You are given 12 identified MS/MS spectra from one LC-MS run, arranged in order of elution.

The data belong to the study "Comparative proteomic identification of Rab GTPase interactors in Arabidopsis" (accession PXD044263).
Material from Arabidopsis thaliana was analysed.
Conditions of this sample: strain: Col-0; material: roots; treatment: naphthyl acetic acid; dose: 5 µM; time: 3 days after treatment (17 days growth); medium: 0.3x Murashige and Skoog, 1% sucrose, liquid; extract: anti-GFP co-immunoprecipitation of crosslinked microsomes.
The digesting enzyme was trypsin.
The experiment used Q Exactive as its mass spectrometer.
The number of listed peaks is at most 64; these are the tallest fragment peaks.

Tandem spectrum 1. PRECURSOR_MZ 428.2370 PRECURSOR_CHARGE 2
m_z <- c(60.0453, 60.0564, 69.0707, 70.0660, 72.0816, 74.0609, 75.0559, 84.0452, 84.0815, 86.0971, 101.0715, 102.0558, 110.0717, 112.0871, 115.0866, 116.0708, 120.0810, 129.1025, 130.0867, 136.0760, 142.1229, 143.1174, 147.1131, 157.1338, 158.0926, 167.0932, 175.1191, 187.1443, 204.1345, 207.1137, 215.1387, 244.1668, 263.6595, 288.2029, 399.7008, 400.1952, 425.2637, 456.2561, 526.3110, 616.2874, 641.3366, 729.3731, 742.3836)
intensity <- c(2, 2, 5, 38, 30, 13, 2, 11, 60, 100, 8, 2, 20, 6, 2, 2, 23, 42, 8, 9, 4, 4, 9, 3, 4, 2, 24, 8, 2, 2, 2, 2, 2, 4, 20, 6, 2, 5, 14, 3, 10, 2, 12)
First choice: ITDTHIR, probability 0.99
Modifications: none
Theoretical neutral mass: 854.4610 Da
Bonds covered: 6 of 6
Fragment matches:
74.06  immonium T
86.10  immonium L/I
110.07  immonium H
112.09  immonium R-NH3
158.09  y1-NH3
175.12  y1
187.14  a2
215.14  b2
263.66  y4^2
288.20  y2
425.26  y3
526.31  y4
641.34  y5
742.38  y6

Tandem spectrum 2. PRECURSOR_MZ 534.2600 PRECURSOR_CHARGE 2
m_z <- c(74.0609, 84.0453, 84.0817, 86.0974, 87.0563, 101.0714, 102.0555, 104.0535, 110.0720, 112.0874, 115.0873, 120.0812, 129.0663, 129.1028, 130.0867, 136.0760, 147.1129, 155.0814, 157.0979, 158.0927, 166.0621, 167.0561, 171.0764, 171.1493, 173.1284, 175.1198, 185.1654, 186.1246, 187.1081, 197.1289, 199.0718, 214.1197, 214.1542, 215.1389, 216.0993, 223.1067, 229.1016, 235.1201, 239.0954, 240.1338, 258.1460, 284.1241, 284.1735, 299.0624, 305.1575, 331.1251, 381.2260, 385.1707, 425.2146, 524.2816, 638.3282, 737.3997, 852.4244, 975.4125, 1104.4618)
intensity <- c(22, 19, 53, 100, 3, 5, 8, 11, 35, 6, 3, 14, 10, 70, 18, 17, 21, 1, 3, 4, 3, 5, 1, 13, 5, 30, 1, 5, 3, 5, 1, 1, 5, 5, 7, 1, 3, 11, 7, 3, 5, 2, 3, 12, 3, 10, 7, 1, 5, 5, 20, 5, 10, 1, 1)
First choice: TNDVNVSYR, probability 0.99
Modifications: none
Theoretical neutral mass: 1066.5043 Da
Bonds covered: 6 of 8
Fragment matches:
74.06  a1
87.06  immonium N
112.09  immonium R-NH3
136.08  immonium Y
158.09  y1-NH3
175.12  y1
199.07  b2-NH3
216.10  b2
331.13  b3
425.21  y3
524.28  y4
638.33  y5
737.40  y6
852.42  y7

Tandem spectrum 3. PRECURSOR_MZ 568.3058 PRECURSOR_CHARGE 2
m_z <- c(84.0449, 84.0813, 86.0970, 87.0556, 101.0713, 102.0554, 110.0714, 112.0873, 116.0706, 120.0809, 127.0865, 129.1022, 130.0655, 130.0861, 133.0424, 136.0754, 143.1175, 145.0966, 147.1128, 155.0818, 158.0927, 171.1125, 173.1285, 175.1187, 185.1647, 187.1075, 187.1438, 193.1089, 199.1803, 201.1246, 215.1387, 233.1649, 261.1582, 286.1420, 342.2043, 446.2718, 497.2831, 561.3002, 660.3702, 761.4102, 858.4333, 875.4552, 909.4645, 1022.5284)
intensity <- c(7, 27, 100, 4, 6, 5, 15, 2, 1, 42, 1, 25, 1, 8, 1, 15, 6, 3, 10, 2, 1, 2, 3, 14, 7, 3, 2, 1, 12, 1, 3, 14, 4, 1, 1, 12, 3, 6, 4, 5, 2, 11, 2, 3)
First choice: IFNTVDGTLR, probability 0.90
Modifications: none
Theoretical neutral mass: 1134.6033 Da
Bonds covered: 7 of 9
Fragment matches:
86.10  immonium L/I
87.06  immonium N
112.09  immonium R-NH3
120.08  immonium F
158.09  y1-NH3
173.13  int(TV-CO)
175.12  y1
187.14  int(TL-CO)
201.12  int(TV)
215.14  int(TL)
233.16  a2
261.16  b2
446.27  y4
561.30  y5
660.37  y6
761.41  y7
858.43  y8-NH3
875.46  y8
1022.53  y9

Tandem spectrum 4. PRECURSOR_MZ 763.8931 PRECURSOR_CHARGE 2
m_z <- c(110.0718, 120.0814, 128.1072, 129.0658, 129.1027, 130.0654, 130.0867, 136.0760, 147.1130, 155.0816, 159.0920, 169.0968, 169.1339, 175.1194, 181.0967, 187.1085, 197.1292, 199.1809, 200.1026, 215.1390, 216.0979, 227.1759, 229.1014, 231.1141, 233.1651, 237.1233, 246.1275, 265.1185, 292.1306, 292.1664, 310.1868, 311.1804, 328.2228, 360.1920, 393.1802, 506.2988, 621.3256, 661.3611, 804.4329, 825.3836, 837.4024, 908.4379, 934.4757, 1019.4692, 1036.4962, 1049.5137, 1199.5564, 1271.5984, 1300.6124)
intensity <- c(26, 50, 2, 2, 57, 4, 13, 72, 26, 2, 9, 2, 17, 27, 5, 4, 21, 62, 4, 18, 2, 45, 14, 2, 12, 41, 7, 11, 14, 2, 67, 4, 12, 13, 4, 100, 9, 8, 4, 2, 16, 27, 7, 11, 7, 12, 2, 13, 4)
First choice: ILTYQASEDPVYK, probability 0.99
Modifications: none
Theoretical neutral mass: 1525.7664 Da
Bonds covered: 8 of 12
Fragment matches:
129.10  y1-H2O
130.09  y1-NH3
136.08  immonium Y
147.11  y1
169.13  int(PV-CO)
197.13  int(PV)
199.18  a2
200.10  int(QA)
215.14  int(LT)
227.18  b2
237.12  int(TY-CO)
265.12  int(TY)
292.13  int(YQ)
292.17  y2-H2O
328.22  b3
360.19  int(PVY)
393.18  int(TYQ)
506.30  y4
621.33  y5
837.40  y7
908.44  y8
1019.47  y9-NH3
1036.50  y9
1199.56  y10
1300.61  y11

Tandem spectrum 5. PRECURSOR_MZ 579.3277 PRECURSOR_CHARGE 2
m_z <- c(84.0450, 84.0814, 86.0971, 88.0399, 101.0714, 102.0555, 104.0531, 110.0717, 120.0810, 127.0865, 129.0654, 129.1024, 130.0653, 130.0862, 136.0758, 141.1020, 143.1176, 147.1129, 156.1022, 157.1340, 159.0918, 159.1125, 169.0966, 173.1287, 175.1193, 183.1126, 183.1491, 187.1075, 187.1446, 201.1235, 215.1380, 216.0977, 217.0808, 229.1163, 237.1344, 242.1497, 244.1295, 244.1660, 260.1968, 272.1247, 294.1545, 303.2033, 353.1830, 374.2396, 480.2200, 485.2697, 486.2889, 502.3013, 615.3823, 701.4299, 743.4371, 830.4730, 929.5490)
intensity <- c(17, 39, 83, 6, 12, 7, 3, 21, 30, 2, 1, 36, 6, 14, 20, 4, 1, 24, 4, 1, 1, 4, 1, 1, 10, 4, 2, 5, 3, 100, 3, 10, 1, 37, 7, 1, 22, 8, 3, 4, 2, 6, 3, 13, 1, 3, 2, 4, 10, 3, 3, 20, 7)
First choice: DIVSQLQAGVK, probability 0.99
Modifications: none
Theoretical neutral mass: 1156.6452 Da
Bonds covered: 8 of 10
Fragment matches:
84.05  immonium Q-NH3
84.08  immonium K-NH3
86.10  immonium L/I
88.04  a1
101.07  immonium Q
129.07  int(AG)
129.10  y1-H2O
130.09  y1-NH3
147.11  y1
159.11  int(VS-CO)
169.10  int(VS-H2O)
187.11  int(VS)
201.12  a2
216.10  int(SQ)
229.12  b2
242.15  int(QL)
303.20  y3
374.24  y4
485.27  y5-NH3
502.30  y5
615.38  y6
743.44  y7
830.47  y8
929.55  y9

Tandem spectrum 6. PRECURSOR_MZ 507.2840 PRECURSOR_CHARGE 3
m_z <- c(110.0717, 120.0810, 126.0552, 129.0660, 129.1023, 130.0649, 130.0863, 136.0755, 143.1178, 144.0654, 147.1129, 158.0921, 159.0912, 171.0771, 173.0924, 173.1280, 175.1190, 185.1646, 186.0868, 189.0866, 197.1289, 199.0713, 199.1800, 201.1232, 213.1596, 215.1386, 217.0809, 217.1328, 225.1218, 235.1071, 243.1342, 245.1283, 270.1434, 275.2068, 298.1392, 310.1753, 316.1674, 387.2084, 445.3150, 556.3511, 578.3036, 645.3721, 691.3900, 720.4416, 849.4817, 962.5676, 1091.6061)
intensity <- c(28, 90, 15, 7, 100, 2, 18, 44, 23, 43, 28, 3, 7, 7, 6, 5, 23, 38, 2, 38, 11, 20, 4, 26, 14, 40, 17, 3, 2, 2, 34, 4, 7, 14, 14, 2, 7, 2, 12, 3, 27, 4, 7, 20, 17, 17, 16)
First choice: DTVIELEFQGIKK, probability 0.99
Modifications: none
Theoretical neutral mass: 1518.8294 Da
Bonds covered: 8 of 12
Fragment matches:
120.08  immonium F
129.10  y1-H2O
130.09  y1-NH3
147.11  y1
189.09  a2
199.07  b2-H2O
217.08  b2
275.21  y2
298.14  b3-H2O
445.32  y4
556.35  y5-NH3
720.44  y6
849.48  y7
962.57  y8
1091.61  y9

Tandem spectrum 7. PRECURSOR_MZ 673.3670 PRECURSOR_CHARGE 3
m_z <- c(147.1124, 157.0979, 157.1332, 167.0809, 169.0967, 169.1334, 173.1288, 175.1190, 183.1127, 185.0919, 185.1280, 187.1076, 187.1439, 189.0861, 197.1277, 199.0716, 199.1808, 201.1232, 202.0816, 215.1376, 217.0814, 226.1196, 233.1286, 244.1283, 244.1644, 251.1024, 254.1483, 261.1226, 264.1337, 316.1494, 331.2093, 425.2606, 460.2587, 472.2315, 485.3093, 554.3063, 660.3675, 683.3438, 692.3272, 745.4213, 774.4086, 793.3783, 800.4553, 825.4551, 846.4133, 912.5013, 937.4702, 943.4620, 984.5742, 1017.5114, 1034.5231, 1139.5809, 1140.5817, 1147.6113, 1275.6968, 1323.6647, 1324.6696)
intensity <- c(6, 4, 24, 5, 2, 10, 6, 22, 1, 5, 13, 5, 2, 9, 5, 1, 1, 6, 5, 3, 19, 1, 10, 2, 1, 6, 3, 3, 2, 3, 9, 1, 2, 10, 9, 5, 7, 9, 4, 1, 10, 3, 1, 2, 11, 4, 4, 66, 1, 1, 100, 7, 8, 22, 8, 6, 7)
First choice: ALSEVSGVKLPYNSIEGVR, probability 0.99
Modifications: none
Theoretical neutral mass: 2017.0844 Da
Bonds covered: 10 of 18
Fragment matches:
157.10  int(GV)
157.13  a2
169.10  int(VS-H2O)
173.13  int(LS-CO)
175.12  y1
183.11  int(LS-H2O)
185.13  b2
187.11  int(VS)
189.09  int(SE-CO)
199.07  int(SE-H2O)
201.12  int(LS)
202.08  int(NS)
217.08  int(SE)
226.12  int(VSG-H2O)
233.13  int(PY-CO)
244.13  int(VSG)
244.16  a3
254.15  b3-H2O
261.12  int(PY)
316.15  int(SEV)
331.21  y3
460.26  y4
660.37  y6
774.41  y7
800.46  y15-H2O^2
937.47  y8
984.57  b10
1017.51  y9-NH3
1034.52  y9
1147.61  y10
1275.70  y11
Looks chimeric with: VDYSNLPSPVPYEELHR (3+, m/z 672.33): y3 425.26, y4 554.31, y5 683.34, b6 692.33, y6 846.41, y7 943.46, y9 1139.58, y11 1323.66

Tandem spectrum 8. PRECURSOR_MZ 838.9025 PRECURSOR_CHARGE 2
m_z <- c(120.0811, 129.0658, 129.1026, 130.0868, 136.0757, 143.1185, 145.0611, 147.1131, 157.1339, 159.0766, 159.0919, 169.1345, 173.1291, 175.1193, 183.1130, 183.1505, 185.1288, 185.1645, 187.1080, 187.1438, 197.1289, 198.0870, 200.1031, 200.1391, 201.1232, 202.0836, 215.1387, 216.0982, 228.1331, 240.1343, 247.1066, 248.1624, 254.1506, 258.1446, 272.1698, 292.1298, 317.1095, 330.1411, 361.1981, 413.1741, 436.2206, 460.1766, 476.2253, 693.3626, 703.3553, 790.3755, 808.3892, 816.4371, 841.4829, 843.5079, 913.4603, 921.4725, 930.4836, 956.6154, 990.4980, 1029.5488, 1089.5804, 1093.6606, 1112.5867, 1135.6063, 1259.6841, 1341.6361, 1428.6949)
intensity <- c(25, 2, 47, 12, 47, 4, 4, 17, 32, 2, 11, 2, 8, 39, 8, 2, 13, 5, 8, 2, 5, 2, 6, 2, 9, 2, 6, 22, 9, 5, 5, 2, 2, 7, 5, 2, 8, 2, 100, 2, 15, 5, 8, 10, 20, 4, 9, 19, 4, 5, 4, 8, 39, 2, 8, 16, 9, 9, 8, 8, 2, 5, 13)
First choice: AISGGDM[Oxidation]VNLNLDWR, probability 0.90
Modifications: oxidation on M7
Theoretical neutral mass: 1675.7988 Da
Bonds covered: 8 of 14
Fragment matches:
145.06  int(SG)
157.13  a2
159.09  immonium W
173.13  int(IS-CO)
175.12  y1
183.11  int(IS-H2O)
185.13  b2
200.14  int(NL-CO)
201.12  int(IS)
202.08  int(SGG)
228.13  int(NL)
240.13  int(ISG-H2O)
254.15  b3-H2O
258.14  int(ISG)
317.11  int(SGGD)
361.20  y2
476.23  y3
703.36  y5
816.44  y6
913.46  y7-NH3
930.48  y7
1029.55  y8
1112.59  y9-CH4SO
1428.69  y13-CH4SO

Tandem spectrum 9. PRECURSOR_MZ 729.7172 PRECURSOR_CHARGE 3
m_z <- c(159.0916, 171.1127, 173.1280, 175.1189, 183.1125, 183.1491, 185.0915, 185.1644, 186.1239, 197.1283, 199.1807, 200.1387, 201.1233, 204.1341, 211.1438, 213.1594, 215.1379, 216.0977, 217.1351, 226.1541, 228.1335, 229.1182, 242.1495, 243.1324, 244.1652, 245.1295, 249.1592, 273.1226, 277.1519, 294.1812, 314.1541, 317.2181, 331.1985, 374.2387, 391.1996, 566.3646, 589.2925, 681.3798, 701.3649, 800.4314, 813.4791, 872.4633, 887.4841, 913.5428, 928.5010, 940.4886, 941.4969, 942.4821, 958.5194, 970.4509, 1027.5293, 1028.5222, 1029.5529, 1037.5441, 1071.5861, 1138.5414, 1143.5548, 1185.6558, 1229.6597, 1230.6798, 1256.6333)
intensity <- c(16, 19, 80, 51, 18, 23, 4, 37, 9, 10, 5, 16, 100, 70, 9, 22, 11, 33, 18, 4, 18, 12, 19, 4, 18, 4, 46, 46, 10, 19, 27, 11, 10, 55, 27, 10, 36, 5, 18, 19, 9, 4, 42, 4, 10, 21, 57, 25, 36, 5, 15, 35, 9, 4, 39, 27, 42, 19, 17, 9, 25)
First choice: ISMIQWRPMAAEQSAIGIGK, probability 0.90
Modifications: none
Theoretical neutral mass: 2186.1340 Da
Bonds covered: 6 of 19
Fragment matches:
159.09  immonium W
173.13  a2
183.11  b2-H2O
186.12  y2-H2O
201.12  b2
204.13  y2
228.13  int(GIG)
242.15  int(AIG)
244.17  y5^2
314.15  b3-H2O
317.22  y3
374.24  y4
928.50  y17^2
1028.52  y19-H2O^2

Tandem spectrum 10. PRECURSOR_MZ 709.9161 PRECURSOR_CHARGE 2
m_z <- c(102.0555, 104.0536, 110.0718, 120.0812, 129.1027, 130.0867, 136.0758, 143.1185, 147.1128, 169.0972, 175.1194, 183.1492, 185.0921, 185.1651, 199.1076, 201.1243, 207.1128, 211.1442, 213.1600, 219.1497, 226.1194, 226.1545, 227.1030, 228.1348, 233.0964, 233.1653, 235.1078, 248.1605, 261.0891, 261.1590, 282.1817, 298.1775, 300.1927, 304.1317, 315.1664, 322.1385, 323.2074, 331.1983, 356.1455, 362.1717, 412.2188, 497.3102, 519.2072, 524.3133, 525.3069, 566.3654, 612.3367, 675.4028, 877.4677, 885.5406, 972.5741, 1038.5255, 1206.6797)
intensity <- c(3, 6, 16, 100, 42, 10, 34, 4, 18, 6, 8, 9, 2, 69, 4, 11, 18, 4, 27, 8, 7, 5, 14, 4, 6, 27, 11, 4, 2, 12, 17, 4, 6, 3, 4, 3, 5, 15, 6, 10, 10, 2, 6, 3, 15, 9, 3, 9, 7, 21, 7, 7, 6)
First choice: VISFSPISNIITK, probability 0.99
Modifications: none
Theoretical neutral mass: 1417.8181 Da
Bonds covered: 7 of 12
Fragment matches:
120.08  immonium F
129.10  y1-H2O
130.09  y1-NH3
147.11  y1
183.15  int(PI-CO)
185.09  int(SP)
185.17  a2
201.12  int(IS)
207.11  int(SF-CO)
211.14  int(PI)
213.16  b2
228.13  int(NI)
235.11  int(SF)
248.16  y2
282.18  b3-H2O
298.18  int(SPI)
300.19  b3
304.13  int(SFS-H2O)
315.17  int(ISN)
322.14  int(SFS)
412.22  int(PISN)
525.31  int(PISNI)
675.40  y6
885.54  y8
972.57  y9
1206.68  y11

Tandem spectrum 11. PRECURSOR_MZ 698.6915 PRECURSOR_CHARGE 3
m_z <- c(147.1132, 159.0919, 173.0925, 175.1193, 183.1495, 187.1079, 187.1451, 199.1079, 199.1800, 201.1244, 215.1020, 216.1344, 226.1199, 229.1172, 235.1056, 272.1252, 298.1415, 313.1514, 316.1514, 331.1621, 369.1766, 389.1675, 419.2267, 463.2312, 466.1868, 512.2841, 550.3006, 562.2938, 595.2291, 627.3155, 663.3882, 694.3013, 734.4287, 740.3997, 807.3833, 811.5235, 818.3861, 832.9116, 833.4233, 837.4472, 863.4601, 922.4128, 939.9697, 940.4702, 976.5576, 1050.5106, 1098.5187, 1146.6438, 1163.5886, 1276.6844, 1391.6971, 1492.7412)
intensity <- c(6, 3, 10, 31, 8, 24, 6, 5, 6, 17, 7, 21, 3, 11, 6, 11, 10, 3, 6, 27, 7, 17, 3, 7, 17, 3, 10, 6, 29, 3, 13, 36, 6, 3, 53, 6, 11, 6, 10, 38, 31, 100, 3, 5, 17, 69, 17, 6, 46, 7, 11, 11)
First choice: SKDVTATDILKDLVEMC[Carbamidomethyl]R, probability 0.99
Modifications: carbamidomethylation on C17
Theoretical neutral mass: 2093.0497 Da
Bonds covered: 14 of 17
Fragment matches:
173.09  int(TA)
175.12  y1
187.11  int(DV-CO)
199.11  b2-NH3
201.12  int(VT)
215.10  int(DV)
216.13  b2
298.14  int(DVT-H2O)
313.15  b3-H2O
316.15  int(DVT)
331.16  b3
389.17  int(TATD)
466.19  y3
595.23  y4
694.30  y5
807.38  y6
818.39  b8
832.91  y14^2
922.41  y7
939.97  y16^2
940.47  y16^2 M+1
1050.51  y8
1163.59  y9
1276.68  y10
1391.70  y11
1492.74  y12
Looks chimeric with: VEIAHIAELIGLPLDHVEK (3+, m/z 699.40): y1 147.11, b2 229.12, y4 512.28, b5 550.30, y7 837.45, b8 863.46, b11 1146.64

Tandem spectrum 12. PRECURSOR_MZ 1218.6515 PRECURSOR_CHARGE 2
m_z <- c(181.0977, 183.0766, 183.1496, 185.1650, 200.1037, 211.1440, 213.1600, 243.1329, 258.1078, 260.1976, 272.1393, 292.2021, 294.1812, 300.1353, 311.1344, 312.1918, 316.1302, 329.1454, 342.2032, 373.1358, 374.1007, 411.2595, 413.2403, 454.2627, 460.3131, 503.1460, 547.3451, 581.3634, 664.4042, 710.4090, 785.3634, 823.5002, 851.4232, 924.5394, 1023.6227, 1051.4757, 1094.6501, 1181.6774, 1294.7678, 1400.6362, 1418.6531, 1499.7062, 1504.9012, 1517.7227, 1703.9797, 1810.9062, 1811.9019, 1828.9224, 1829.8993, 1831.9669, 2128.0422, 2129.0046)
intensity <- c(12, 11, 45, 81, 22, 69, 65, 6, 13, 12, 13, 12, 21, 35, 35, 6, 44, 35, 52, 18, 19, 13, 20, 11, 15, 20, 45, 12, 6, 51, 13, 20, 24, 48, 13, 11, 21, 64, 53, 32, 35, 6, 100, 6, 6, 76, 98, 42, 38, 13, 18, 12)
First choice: VIEAQEDM[Oxidation]PILSAVTLYSSLLK, probability 0.99
Modifications: oxidation on M8
Theoretical neutral mass: 2435.2869 Da
Bonds covered: 14 of 21
Fragment matches:
183.15  int(PI-CO)
185.17  a2
200.10  int(AQ)
211.14  int(PI)
213.16  b2
243.13  int(IE)
258.11  int(QE)
260.20  y2
311.13  int(EAQ-H2O)
329.15  int(EAQ)
342.20  b3
373.14  int(QED)
411.26  int(PILS)
413.24  b4
460.31  y4
547.35  y5
581.36  int(PILSAV)
710.41  y6
785.36  b7
823.50  y7
924.54  y8
1094.65  y10
1181.68  y11
1294.77  y12
1504.90  y14